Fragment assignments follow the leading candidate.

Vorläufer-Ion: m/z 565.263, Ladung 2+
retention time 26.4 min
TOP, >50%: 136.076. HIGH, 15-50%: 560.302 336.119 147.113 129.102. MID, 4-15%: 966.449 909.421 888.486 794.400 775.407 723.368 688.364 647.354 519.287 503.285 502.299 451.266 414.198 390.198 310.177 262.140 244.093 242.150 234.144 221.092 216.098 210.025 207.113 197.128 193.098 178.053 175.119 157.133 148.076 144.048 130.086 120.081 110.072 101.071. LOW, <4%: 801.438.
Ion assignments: 147.113 y1 +K; 262.140 y2 +D; 390.198 y4 +GA; 503.285 y5 +L; 560.302 y6 +G; 723.368 y7 +Y; 794.400 y8 +A; 909.421 y9 +D; 966.449 y10 +G; 221.092 b2 +YG; 336.119 b3 +D; 129.102 y1-H2O; 130.086 y1-NH3; 193.098 a2; 242.150 int. LGA; 244.093 int. GDA; 136.076 imm. Y
Shortlist:
1) YGDAYGLGADK	secure
Molecular formula: C50H72N12O18
Explained intensity: 64%
Backbone bonds with an ion: 9 of 10
Measured neutral mass: 1128.511 Da
Order taken from the database: G8-A9

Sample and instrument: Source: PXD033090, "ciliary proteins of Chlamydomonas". organism=Chlamydomonas reinhardtii. Conditions of this sample: strain: 21gr (CC-1690, mt+); genotype: wild type; material: cilia. Digestion of the proteins employed trypsin. How were the spectra acquired? On Q Exactive HF, using HCD.